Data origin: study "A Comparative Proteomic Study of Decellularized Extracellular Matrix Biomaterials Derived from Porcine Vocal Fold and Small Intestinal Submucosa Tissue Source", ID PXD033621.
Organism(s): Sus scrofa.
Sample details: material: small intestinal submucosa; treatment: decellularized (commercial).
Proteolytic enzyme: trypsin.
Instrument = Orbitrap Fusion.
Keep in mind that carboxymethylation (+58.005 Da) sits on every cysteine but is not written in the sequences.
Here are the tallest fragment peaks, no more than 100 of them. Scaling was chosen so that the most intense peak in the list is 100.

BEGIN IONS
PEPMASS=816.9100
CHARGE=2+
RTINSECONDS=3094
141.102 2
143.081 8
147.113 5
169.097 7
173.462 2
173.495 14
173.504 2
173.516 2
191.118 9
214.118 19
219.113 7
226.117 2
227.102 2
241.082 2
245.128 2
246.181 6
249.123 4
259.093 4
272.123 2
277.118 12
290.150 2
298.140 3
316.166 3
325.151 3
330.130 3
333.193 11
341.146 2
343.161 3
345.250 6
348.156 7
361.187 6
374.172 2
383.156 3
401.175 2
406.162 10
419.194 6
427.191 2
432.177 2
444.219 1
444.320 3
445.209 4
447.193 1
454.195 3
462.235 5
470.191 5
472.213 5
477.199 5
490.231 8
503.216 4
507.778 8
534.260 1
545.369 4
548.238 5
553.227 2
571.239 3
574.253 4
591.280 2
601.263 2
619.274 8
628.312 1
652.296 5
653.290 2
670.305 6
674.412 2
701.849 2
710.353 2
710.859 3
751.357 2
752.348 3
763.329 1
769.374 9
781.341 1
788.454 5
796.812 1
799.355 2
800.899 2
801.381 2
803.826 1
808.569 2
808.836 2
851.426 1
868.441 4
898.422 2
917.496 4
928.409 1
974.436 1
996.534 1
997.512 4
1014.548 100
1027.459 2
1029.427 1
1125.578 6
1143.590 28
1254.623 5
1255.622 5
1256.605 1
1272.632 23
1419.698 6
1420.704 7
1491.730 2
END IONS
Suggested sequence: AAAFEEPENETVVVK
ID confidence: 0.99
Alternative assignments: nothing close
Modified residues: none
Calculated monoisotopic mass: 1631.8043 Da
Mass error: +0.7 ppm
Share of listed intensity explained: 74%
Bonds covered: 13 of 14
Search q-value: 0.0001
Stretches of unproven order: none
Annotated peaks:
143.081	b_2
147.113	y_1
191.118	int. AF-CO
214.118	b_3
219.113	int. AF
227.102	int. EP
241.082	int. EE-H2O
246.181	y_2
249.123	int. FE-CO
259.093	int. EE
277.118	int. FE
290.150	int. AAF
333.193	a_4
341.146	int. PEN
345.250	y_3
348.156	int. AFE
361.187	b_4
406.162	int. FEE
419.194	int. AAFE
444.320	y_4
462.235	a_5
470.191	int. EPEN
477.199	int. AFEE
490.231	b_5
503.216	int. FEEP
507.778	y_9 2+
545.369	y_5
571.239	int. PENET
591.280	a_6
601.263	b_6-H2O
619.274	b_6
628.312	y_11-NH3 2+
670.305	int. PENETV
674.412	y_6
701.849	y_12-NH3 2+
710.353	y_12 2+
788.454	y_7
917.496	y_8
996.534	y_9-H2O
997.512	y_9-NH3
1014.548	y_9
1125.578	y_10-H2O
1143.590	y_10
1254.623	y_11-H2O
1255.622	y_11-H2O iso1
1272.632	y_11
1419.698	y_12
1420.704	y_12 iso1